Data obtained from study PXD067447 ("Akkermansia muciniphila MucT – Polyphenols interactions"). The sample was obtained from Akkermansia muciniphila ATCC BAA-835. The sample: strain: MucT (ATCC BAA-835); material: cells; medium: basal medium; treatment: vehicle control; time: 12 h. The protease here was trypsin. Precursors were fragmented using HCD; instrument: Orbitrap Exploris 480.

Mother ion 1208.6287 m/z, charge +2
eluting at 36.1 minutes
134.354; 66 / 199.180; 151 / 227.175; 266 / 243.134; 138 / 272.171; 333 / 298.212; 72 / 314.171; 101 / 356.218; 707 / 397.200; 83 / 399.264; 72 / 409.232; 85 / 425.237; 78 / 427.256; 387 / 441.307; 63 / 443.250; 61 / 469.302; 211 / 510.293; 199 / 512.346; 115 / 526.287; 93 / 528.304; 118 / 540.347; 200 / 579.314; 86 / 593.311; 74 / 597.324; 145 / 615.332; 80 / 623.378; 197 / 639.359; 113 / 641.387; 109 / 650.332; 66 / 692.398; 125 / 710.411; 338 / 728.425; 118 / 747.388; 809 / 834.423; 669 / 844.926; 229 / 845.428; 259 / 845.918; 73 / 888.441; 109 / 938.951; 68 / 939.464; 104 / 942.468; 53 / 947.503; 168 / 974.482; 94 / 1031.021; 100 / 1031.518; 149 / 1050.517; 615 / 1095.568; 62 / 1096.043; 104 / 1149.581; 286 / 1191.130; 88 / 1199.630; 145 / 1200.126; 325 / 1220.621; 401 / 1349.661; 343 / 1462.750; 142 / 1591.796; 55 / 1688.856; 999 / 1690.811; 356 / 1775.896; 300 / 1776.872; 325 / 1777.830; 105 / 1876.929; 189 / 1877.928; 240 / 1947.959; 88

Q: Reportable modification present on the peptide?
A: Nope.

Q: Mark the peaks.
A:
272.171	y2
409.232	y3
593.311	y5
650.332	y6
747.388	y7
834.423	y8
947.503	y9
1050.517	y10
1149.581	y11
1220.621	y12
1349.661	y13
1462.750	y14
1591.796	y15
1688.856	y16
844.926	y16(2+)
1775.896	y17
888.441	y17(2+)
1876.929	y18
1947.959	y19
974.482	y19(2+)
1031.021	y20(2+)
227.175	b2
356.218	b3
469.302	b4
540.347	b5
641.387	b6
728.425	b7
623.378	b6-H2O
710.411	b7-H2O
199.180	a2
441.307	a4
512.346	a5
1199.630	precursor-H2O(2+)
1200.126	precursor-NH3(2+)
243.134	int LE
314.171	int ELA
427.256	int LELA
845.428	y16(2+)+i
1031.518	y20(2+)+i
1877.928	y18+i

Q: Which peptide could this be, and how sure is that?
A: ILELATSPELEAVCISPGPSHPR, 99%